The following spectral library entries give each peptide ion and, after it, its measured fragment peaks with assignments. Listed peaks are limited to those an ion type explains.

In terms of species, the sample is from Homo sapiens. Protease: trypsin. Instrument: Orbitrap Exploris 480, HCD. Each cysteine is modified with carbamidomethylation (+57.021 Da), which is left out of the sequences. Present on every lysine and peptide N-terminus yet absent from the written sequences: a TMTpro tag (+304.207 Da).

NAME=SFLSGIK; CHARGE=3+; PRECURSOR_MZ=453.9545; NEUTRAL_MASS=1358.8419
120.081   2449 imm(F)
305.214   3911 tag ion
392.246   3424 b1
451.320   10000 y1
511.321   1240 a2
521.304   883 b2-H2O
539.315   5412 b2
564.403   707 y2
621.425   509 y3
652.400   1167 b3
739.438   847 b4
796.453   1118 b5
Reliability: very high

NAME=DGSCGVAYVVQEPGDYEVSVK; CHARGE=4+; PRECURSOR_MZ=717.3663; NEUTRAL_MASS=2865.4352
136.076   9902 imm(Y)
228.134   1160 internal VQ
235.107   887 internal AY
258.108   1025 internal QE
270.108   4143 internal PGD
293.113   1171 internal YE
305.214   942 tag ion
357.177   688 internal VQE
420.241   832 b1
433.171   1144 internal PGDY
451.319   10000 y1
550.388   3225 y2
562.214   2637 internal PGDYE
564.295   776 b3
637.420   7109 y3
649.351   637 y9^2
661.282   682 internal PGDYEV
724.325   1377 b4
736.488   2046 y4
781.346   7637 b5
852.420   1040 a6
865.531   648 y5
880.415   3403 b6
951.452   6875 b7
1114.515   2424 b8
1213.583   1281 b9
Reliability: very high

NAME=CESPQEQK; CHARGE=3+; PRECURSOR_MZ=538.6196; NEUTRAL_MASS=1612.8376
198.124   1062 internal PQ-CO
226.118   4921 internal PQ
305.214   2446 tag ion
355.161   1210 internal PQE
437.250   929 a1
451.320   7433 y1
458.756   661 y5-NH3^2
465.245   5085 b1
562.351   2212 y2-NH3
566.293   1806 a2
579.378   2895 y2
594.287   7027 b2
653.324   3140 a3
663.308   3867 b3-H2O
681.319   10000 b3
690.410   1112 y3-H2O
708.421   2899 y3
819.452   1383 y4-NH3
Reliability: very high

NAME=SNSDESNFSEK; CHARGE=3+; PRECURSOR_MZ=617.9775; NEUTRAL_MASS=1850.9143
120.081   10000 imm(F)
189.087   665 internal ES-CO
199.071   875 internal ES-H2O
202.082   1072 internal NS
217.081   648 internal ES
245.076   891 internal DE
305.214   2689 tag ion
392.246   2079 b1
451.319   6178 y1
506.288   2471 b2
562.350   912 y2-H2O
565.327   640 a3
575.310   1011 b3-H2O
580.362   3602 y2
593.320   2284 b3
667.393   5527 y3
708.347   6194 b4
809.394   921 a5
814.461   848 y4
837.389   2674 b5
906.410   1867 b6-H2O
924.421   1391 b6
1038.464   1722 b7
Reliability: very high